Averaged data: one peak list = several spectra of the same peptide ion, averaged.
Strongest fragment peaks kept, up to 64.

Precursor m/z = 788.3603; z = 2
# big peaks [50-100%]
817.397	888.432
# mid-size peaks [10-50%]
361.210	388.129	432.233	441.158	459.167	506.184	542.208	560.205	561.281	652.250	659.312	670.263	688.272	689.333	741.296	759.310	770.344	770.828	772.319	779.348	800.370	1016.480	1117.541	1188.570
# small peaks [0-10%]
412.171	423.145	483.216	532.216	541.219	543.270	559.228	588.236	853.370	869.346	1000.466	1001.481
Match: EEEATQAQQEADVK
Confidence: 0.99
Calculated monoisotopic mass: 1574.7060 Da; Explained intensity: 83%; Bonds covered: 10 of 13
Interpreted peaks: 888.432: y(8), 817.397: y(7), 1117.541: y(10), 779.348: precursor-H2O++, 689.333: y(6), 1016.480: y(9), 688.272: b(6), 561.281: y(5), 542.208: b(5)-H2O, 441.158: b(4)-H2O, 1188.570: y(11), 388.129: b(3), 459.167: b(4), 670.263: b(6)-H2O, 659.312: y(12)++, 361.210: y(3), 560.205: b(5), 800.370: y(7)-NH3, 759.310: b(7), 741.296: b(7)-H2O, 432.233: y(4), 869.346: b(8)-H2O, 532.216: a(5), 543.270: y(5)-H2O

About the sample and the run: The specimen is from Zea mays. Fragmentation type: CID.